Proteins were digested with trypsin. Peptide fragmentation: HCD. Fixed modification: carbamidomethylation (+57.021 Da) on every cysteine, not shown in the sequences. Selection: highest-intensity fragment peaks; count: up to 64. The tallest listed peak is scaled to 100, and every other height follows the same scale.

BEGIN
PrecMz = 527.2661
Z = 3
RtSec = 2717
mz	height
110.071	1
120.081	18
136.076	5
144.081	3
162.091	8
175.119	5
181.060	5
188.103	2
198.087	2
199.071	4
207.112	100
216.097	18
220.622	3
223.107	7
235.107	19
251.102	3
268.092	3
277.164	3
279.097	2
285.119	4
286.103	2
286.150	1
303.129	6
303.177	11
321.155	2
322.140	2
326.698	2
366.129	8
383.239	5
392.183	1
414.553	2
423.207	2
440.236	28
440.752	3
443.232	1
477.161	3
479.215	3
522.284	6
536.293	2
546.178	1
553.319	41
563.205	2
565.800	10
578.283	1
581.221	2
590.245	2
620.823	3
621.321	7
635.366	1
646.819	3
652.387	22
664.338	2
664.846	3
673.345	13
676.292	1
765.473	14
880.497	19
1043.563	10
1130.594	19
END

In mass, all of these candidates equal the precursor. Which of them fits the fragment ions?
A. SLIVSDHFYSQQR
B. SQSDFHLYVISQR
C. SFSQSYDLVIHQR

C - SFSQSYDLVIHQR. Totals of matched b and y ions: 2 for A, 4 for B and 19 for C.

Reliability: almost certain, 99%
Ions assigned:
110.07 Imm-H
120.08 Imm-F
136.08 Imm-Y
175.12 y1
188.10 int(SQ-CO)
198.09 int(SQ-H2O)
207.11 a2
216.10 int(SQ)
220.62 y3^2
223.11 int(SY-CO)
235.11 b2
251.10 int(SY)
277.16 y4^2
279.10 int(YD)
285.12 int(SQS-H2O)
286.15 y2-NH3
303.13 int(SQS)
303.18 y2
322.14 b3
326.70 y5^2
366.13 int(SYD)
383.24 y6^2
392.18 int(YDL)
423.21 y3-NH3
440.24 y3
440.75 y7^2
479.22 int(SYDL)
522.28 y8^2
536.29 y4-NH3
553.32 y4
565.80 y9^2
620.82 y10-H2O^2
621.32 y10-NH3^2
635.37 y5-NH3
652.39 y5
664.34 y11-H2O^2
664.85 y11-H2O^2 iso1
673.35 y11^2
765.47 y6
880.50 y7
1043.56 y8
1130.59 y9